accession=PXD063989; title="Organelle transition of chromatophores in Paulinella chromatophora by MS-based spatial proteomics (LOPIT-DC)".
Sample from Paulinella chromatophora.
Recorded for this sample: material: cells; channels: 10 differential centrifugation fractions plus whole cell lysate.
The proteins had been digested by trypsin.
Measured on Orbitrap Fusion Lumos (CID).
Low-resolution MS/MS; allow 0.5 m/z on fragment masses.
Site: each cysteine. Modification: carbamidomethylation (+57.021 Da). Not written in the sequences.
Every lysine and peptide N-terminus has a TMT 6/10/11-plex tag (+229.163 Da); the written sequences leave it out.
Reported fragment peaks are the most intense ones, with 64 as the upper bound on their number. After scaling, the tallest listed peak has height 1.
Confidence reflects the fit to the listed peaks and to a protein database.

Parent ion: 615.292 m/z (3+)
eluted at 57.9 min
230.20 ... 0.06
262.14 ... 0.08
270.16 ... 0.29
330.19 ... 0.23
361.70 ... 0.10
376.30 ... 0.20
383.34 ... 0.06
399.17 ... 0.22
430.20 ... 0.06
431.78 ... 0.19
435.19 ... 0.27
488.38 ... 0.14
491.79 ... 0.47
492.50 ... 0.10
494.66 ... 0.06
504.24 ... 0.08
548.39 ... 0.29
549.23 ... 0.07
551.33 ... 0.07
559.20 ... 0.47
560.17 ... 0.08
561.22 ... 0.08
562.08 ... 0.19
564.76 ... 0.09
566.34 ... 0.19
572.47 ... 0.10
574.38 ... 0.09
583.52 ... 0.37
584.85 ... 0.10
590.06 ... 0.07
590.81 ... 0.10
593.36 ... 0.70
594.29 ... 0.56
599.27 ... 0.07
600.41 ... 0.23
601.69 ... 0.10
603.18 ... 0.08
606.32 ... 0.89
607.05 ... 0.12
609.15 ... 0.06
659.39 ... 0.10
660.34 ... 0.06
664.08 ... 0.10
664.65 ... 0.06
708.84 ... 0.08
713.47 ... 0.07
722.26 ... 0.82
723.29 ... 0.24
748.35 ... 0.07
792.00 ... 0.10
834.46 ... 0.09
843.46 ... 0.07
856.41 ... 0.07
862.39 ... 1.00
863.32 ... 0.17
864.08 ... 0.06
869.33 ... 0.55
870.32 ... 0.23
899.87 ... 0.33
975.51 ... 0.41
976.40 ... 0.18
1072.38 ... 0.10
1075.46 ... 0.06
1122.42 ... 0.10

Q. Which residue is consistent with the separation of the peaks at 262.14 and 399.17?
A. Difference 137.03, in line with histidine (H) (residue mass 137.06).

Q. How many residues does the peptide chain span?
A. Number of residues: 13.

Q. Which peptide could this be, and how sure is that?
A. EAYPGDIFYCHSR - 0.99

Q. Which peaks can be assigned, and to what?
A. 262.14 -> y2 | 361.70 -> y5++ | 399.17 -> y3 | 430.20 -> b2 | 431.78 -> b6++ | 435.19 -> y6++ | 488.38 -> b7++ | 491.79 -> y7++ | 559.20 -> y4 | 560.17 -> y4 isotope | 562.08 -> b8++ | 593.36 -> b3 | 722.26 -> y5 | 792.00 -> b11++ | 862.39 -> b6 | 863.32 -> b6 isotope | 869.33 -> y6 | 870.32 -> y6 isotope | 975.51 -> b7 | 976.40 -> b7 isotope | 1122.42 -> b8